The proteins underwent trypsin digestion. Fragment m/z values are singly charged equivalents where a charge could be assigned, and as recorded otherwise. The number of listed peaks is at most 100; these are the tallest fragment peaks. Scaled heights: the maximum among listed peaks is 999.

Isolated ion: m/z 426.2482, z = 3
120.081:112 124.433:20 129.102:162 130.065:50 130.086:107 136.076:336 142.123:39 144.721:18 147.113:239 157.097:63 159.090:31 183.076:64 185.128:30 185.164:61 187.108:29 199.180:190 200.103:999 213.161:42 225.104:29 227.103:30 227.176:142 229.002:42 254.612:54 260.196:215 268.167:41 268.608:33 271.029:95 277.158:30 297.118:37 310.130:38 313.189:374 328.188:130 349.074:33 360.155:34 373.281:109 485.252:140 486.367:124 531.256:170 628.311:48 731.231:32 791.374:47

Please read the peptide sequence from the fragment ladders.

Given a precursor m/z of 426.2482 and a charge of 3+, the neutral mass equals 1275.723 Da.

y ladder as read from the C-terminus, with water plus a proton (19.018) as the base:
y1 147.113: +128.095 = K
y2 260.196: +113.083 = L/I
y3 373.281: +113.085 = L/I
y4 486.367: +113.086 = L/I
From the final y ion to the full peptide (MH+): 790.36 = an open gap

b series, read from the N-terminus, beginning at a proton (1.007):
b 531.256: +530.249 = an open gap
b 628.311: +97.055 = P
b 791.374: +163.063 = Y

Reading, N- to C-terminus: {530.249}PYLLLK (unresolved stretches are given as masses). L = Leu or Ile.

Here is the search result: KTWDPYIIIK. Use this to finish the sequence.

KTWD accounts for the 530.249 gap (calc. 530.249).
The peptide's calculated mass is 1275.723 Da.

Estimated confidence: near certain, 99%
Assigned peaks:
y1-18: 129.102
y1-17: 130.086
imm(Y): 136.076
y1: 147.113
imm(W): 159.090
internal II-28: 199.180
b3-17(2+): 200.103
internal II: 227.176
y2: 260.196
y3: 373.281
y4: 486.367
b4: 531.256
b5: 628.311
b6: 791.374